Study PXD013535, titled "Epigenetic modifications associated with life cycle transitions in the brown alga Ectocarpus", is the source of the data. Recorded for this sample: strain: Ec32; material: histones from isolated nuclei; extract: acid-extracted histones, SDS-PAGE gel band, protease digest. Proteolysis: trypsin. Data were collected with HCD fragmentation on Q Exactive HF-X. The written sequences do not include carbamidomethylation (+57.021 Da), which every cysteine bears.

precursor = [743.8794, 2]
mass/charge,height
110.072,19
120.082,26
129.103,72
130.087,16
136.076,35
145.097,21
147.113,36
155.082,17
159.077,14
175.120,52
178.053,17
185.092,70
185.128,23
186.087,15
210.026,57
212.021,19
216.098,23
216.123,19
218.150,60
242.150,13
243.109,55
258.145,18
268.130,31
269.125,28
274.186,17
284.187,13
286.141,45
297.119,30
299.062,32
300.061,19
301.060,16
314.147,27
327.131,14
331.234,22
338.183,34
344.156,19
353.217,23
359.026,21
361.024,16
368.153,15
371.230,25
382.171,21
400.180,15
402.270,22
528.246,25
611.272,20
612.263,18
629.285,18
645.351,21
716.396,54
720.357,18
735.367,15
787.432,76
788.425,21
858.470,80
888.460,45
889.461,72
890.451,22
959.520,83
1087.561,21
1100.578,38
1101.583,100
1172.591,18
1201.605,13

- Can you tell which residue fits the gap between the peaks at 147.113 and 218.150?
  The gap equals 71.037 and corresponds to alanine (A), which has a residue mass of 71.037.

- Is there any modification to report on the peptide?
  Yes, acetylation on the N-terminus.

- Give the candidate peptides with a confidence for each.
  (ac)-AATNQTAAANEAIAK - 0.99

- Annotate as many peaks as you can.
  129.10 → y1-18
130.09 → y1-17
147.11 → y1
185.09 → b2
185.13 → int. AI
186.09 → int. AN
216.10 → int. TN
218.15 → y2
243.11 → int. NQ
258.15 → a3
268.13 → b3-18
286.14 → b3
331.23 → y3
344.16 → int. TNQ
382.17 → b4-18
400.18 → b4
402.27 → y4
528.25 → b5
611.27 → b6-18
612.26 → b6-17
629.29 → b6
645.35 → y6
716.40 → y7
735.37 → prec-17^2
787.43 → y8
858.47 → y9
959.52 → y10
1087.56 → y11
1201.61 → y12

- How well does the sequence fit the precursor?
  Calculation gives m/z 743.8784, hence an error of +1.3 ppm.

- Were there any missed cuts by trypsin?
  None present.